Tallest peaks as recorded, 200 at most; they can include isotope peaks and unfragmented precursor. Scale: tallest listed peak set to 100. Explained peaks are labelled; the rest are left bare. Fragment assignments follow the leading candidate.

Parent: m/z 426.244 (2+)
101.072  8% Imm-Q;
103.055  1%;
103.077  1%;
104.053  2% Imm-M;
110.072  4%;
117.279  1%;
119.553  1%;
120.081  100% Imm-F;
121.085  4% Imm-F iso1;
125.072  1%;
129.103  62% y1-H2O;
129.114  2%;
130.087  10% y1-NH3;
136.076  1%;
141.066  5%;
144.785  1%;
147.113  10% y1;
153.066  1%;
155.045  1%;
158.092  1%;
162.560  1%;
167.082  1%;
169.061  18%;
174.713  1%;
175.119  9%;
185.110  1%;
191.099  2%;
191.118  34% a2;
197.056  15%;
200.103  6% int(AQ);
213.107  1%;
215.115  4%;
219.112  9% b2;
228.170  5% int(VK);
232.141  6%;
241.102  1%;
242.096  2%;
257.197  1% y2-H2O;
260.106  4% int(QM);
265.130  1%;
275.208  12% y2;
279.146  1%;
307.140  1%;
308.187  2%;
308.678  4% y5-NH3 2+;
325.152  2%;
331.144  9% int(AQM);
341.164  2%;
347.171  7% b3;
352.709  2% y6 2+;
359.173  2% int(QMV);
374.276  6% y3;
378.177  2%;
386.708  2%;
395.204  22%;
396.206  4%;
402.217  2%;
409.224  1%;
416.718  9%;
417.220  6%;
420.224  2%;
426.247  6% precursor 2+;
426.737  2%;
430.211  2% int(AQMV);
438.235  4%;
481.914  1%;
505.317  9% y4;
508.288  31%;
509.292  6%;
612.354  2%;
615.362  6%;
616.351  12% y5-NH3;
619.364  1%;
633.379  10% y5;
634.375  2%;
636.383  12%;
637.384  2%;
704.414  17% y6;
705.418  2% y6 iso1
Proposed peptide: FAQMVKK - near certain
Monoisotopic mass: 850.4735 Da
Share of listed intensity explained: 63%
Bonds covered: 6 of 6
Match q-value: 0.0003
Order taken from the database: none

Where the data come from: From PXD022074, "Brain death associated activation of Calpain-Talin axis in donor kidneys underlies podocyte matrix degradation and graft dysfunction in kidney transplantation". The sample analysed here came from Homo sapiens. Experimental condition: run type: fraction series; material: kidney cortex biopsy, pooled; fraction: gel slice 13. Digestion was done with trypsin. Which instrument? Q Exactive HF.